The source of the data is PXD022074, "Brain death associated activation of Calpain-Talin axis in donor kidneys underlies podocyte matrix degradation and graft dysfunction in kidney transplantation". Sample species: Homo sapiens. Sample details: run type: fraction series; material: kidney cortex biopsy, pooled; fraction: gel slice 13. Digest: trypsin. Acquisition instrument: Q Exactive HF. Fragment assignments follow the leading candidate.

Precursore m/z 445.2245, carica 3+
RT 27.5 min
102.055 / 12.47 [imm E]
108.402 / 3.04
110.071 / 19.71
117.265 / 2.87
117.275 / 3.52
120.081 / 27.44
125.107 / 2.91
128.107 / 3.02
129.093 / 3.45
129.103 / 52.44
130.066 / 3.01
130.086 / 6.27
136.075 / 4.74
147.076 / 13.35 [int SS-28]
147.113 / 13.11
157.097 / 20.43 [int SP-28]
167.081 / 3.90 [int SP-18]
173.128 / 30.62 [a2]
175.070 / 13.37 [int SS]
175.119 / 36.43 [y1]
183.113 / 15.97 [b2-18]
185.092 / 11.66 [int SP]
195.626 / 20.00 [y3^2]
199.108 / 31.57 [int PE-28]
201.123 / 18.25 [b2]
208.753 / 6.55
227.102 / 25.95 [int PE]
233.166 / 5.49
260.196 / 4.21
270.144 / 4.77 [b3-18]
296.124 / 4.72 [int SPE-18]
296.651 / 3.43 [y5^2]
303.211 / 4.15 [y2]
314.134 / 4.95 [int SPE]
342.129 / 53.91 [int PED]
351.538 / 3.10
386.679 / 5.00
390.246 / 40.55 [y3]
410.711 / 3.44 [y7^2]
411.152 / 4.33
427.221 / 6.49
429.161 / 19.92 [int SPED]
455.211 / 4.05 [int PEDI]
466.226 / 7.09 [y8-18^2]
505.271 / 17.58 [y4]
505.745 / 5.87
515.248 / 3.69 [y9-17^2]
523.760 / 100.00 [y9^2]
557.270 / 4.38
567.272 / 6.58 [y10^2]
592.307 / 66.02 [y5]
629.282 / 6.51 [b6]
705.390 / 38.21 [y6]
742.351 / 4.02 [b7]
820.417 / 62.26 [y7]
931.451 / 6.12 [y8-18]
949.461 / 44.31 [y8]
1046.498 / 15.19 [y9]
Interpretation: ISSPEDISDSKR (99%)
PTMs: none
Monoisotopic mass: 1332.6521 Da
Share of listed intensity explained: 80%
Bond coverage: 10 of 11
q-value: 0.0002
Neutral mass: 1332.652 Da
Order not fixed by the main ion series: I1-S2